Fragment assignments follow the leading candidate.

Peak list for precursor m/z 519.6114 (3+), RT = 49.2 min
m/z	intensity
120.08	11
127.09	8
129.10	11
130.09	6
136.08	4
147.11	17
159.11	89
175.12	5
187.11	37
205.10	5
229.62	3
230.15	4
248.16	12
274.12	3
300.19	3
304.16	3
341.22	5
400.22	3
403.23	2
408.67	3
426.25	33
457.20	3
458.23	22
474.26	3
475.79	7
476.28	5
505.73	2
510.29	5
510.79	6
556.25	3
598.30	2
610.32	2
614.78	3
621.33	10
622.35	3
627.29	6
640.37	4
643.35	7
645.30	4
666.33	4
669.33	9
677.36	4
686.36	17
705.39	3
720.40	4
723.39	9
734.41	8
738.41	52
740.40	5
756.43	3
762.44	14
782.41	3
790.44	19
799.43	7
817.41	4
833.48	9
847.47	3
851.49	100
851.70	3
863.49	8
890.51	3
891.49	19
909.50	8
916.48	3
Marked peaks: 175.12 y1, 229.62 y4^2, 274.12 b2, 400.22 y7^2, 458.23 y4, 627.29 b7-H2O, 645.30 b7, 669.33 y6-NH3, 686.36 y6, 782.41 y7-NH3, 799.43 y7
Peptide: LC(+57.02)AAAASILGK(+43.01)PADR [low]
Precursor neutral mass: 1555.812 Da

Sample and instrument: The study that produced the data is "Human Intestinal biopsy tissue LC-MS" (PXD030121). In terms of species, the sample is from Homo sapiens. Proteins were proteolysed with trypsin. The mass spectrometer used was Orbitrap Exploris 480, with HCD as the fragmentation method.